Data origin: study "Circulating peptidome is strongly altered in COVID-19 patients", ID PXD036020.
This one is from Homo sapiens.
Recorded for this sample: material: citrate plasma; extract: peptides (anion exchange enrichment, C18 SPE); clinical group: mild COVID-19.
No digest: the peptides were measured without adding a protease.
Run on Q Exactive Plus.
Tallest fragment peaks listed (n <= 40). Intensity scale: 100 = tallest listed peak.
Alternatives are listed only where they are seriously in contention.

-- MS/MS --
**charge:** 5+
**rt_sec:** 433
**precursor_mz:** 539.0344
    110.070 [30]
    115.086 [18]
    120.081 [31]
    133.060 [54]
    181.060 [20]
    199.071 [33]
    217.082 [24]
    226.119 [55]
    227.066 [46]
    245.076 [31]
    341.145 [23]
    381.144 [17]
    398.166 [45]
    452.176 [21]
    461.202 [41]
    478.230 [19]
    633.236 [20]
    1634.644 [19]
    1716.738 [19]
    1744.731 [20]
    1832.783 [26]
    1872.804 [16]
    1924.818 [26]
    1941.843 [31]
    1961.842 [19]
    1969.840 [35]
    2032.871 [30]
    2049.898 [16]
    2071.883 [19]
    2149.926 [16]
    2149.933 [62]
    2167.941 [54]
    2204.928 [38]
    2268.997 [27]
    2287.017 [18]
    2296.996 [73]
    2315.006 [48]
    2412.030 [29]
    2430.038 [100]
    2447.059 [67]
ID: EDPQGDAAQKTDTSHHDQDHPTFN
Reliability: highly likely
Formula: C110H159N35O45; Monoisotopic mass: 2690.1229 Da; Explained intensity: 55%; Backbone bonds with an ion: 6 of 23; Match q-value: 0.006
Fragment ions:
immonium H: 110.070
immonium F: 120.081
y1: 133.060
a2: 217.082
internal-PQ: 226.119
b2-H2O: 227.066
b2: 245.076
internal-DPQ: 341.145
internal-DPQG: 398.166
b4-H2O: 452.176
y4-NH3: 461.202
y4: 478.230
y14-NH3: 1634.644
b18: 1961.842
y18-NH3: 2032.871
y18: 2049.898
y20-NH3: 2204.928
b22: 2412.030
y22-NH3: 2430.038
y22: 2447.059